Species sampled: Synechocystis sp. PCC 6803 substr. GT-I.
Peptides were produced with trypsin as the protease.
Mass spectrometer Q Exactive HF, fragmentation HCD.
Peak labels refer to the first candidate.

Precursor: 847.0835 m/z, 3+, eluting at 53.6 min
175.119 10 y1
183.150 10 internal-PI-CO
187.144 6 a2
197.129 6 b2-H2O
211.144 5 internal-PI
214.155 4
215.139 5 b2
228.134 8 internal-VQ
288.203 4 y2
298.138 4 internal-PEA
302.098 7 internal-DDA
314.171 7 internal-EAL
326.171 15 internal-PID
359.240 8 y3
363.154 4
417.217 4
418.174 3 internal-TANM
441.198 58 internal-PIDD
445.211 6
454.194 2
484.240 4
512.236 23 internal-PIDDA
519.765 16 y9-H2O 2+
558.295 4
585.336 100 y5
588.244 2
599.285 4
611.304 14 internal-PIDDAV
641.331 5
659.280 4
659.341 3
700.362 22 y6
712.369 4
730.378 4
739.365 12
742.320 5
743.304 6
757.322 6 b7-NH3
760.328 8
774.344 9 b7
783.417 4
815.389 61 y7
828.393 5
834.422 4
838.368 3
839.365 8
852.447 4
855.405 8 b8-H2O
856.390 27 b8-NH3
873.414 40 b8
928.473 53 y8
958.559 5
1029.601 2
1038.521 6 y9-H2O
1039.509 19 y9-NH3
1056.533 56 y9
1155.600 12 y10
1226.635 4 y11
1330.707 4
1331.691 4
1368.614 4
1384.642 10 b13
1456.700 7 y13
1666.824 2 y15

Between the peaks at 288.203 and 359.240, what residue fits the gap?
The spacing of 71.037 matches alanine (A), whose residue mass is 71.037.

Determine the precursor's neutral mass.
2538.229 Da, i.e. (m/z − 1.00728) × 3.

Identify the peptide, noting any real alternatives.
ITANMENVPIDDAVQIDDPEALR (almost certain, 99%)

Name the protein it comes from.
cysteine synthase (cysM, P72662), residues 236 to 258.

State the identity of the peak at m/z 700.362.
The annotation at m/z 700.362 is y6, which stands for the last 6 residues (DPEALR), charge 1+.

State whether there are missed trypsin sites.
There are none.